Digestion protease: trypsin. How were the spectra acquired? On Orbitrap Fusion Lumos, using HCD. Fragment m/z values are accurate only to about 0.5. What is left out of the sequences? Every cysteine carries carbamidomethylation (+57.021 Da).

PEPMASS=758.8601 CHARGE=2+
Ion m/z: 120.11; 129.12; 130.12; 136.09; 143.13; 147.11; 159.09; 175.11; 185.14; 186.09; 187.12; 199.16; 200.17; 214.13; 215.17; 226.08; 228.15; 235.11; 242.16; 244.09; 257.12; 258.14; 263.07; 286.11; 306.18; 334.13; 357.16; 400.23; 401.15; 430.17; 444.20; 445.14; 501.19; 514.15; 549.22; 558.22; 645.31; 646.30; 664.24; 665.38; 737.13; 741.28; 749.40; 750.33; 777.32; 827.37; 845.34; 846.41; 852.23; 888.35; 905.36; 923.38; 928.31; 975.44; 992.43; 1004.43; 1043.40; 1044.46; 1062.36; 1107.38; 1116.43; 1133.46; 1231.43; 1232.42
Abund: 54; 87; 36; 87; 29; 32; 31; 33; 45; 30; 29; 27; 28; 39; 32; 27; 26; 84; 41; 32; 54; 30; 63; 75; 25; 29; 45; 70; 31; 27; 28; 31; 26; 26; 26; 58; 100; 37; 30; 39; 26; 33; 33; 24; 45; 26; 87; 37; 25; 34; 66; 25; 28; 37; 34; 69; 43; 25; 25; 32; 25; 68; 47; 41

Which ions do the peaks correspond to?
  175.11 y1
  400.23 y4
  501.19 y5
  558.22 y6
  645.31 y7
  845.34 y9
  992.43 y10
  1107.38 y11
  263.07 b2
  214.13 y2-H2O
  827.37 y9-H2O
  741.28 b6-H2O
  235.11 a2
  120.11 immonium F
  136.09 immonium Y
  646.30 y7 isotope
  846.41 y9 isotope

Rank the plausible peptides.
1. VYFDM(ox)SLSGTPAGR, 99%